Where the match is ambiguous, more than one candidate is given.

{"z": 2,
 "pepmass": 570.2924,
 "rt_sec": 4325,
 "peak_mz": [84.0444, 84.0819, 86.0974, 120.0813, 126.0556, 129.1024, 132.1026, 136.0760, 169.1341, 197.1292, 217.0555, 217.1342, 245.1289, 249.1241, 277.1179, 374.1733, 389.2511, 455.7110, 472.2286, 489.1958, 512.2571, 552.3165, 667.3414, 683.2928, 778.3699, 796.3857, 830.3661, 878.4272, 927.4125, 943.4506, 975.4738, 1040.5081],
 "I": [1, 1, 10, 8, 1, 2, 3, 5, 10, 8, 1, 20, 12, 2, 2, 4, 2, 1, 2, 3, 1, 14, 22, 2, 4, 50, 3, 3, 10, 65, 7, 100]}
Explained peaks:
132.10	y1+
389.25	y3+
552.32	y4+
667.34	y5+
796.39	y6+
943.45	y7+
472.23	y7++
1040.51	y8+
197.13	b2+
778.37	y6-H2O+
169.13	a2+
217.13	PF-CO internal
245.13	PF internal
249.12	FE-CO internal
277.12	FE internal
374.17	PFE internal
489.20	PFED internal
84.04	Imm-E-H2O
86.10	Imm-L/I
120.08	Imm-F
136.08	Imm-Y
What it could be:
  VPFEDYTRL 99%
Modifications: none; Matched intensity: 91%; Taxon: Homo sapiens; Residues the ladder does not order: T7-R8

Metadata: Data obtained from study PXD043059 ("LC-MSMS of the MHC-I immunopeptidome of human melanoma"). The specimen is from Homo sapiens. Conditions of this sample: extract: MHC class I immunoprecipitated peptides. The analysis was done without digesting the sample with a protease. Tandem mass spectra were obtained on orbitrap.